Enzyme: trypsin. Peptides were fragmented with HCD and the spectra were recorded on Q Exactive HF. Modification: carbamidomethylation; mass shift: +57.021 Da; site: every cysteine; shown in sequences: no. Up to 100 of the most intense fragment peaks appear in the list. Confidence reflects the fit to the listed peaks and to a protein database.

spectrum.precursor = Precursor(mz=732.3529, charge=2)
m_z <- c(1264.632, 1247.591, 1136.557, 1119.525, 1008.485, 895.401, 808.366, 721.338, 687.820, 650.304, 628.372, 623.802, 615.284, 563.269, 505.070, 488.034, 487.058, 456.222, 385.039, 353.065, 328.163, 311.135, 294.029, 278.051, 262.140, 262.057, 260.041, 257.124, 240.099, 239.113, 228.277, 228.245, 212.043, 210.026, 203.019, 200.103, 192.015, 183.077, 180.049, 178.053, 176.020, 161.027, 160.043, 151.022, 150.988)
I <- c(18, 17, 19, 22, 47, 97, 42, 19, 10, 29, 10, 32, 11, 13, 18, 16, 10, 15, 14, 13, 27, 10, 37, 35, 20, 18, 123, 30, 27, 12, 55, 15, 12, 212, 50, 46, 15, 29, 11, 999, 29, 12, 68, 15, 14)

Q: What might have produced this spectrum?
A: {"AQQQLSSASSDVDK": 0.99}

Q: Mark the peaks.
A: 183.077 [b2-NH3], 200.103 [b2], 262.140 [y2], 311.135 [b3-NH3], 328.163 [b3], 456.222 [b4], 563.269 [y5], 623.802 [y12-H2O++], 650.304 [y6], 721.338 [y7], 808.366 [y8], 895.401 [y9], 1008.485 [y10], 1119.525 [y11-NH3], 1247.591 [y12-NH3]

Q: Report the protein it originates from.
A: ATP synthase F(1) complex subunit delta, mitochondrial (LOC112466823, A0A6J1RDQ2, Temnothorax curvispinosus), residues 129 to 142.

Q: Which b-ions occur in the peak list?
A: b2, b3 and b4.